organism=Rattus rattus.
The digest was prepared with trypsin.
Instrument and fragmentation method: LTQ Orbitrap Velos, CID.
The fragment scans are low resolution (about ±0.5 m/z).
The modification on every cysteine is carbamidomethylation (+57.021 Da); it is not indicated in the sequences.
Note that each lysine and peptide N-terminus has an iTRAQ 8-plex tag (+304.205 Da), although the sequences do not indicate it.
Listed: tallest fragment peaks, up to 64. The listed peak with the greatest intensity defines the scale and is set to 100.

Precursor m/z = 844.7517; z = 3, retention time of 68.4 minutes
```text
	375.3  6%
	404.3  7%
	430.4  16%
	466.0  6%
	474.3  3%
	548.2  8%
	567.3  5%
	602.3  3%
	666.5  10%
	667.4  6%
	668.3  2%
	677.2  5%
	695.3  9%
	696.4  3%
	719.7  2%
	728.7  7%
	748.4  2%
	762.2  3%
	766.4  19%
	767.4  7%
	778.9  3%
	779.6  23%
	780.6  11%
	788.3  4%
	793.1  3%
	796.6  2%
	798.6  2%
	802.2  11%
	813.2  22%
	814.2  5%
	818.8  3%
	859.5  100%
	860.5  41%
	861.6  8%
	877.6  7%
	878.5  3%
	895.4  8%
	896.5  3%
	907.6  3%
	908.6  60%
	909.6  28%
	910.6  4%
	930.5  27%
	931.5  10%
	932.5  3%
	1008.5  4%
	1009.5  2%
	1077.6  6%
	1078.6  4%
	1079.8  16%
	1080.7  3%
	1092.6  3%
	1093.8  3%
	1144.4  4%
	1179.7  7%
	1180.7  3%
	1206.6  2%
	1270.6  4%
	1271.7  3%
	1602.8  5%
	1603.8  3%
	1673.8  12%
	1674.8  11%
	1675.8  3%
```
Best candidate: VYVIEPSSM[Oxidation]EFAPCQVEAR, probability 99%
PTMs: oxidation on M9
Formula: C104[13C]7H174N27[15N]O35S2
Theoretical neutral mass: 2531.2343 Da
Mass error: -0.4 ppm
Explained intensity: 76%
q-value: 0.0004
Precursor neutral mass: 2531.233 Da
Fragment annotation: 375.3 (y3); 404.3 (b1); 430.4 (y7²⁺); 474.3 (y4); 567.3 (b2); 602.3 (y5); 666.5 (b3); 667.4 (b3 M+1); 728.7 (b10²⁺); 779.6 (b4); 780.6 (b4 M+1); 793.1 (b11-H2O²⁺); 802.2 (b11²⁺); 813.2 (y14²⁺); 859.5 (y7); 860.5 (y7 M+1); 908.6 (b5); 909.6 (b5 M+1); 930.5 (y8); 931.5 (y8 M+1); 1077.6 (y9); 1078.6 (y9 M+1); 1079.8 (b16²⁺); 1092.6 (b7); 1179.7 (b8); 1180.7 (b8 M+1); 1206.6 (y10); 1602.8 (b11); 1603.8 (b11 M+1); 1673.8 (b12); 1674.8 (b12 M+1)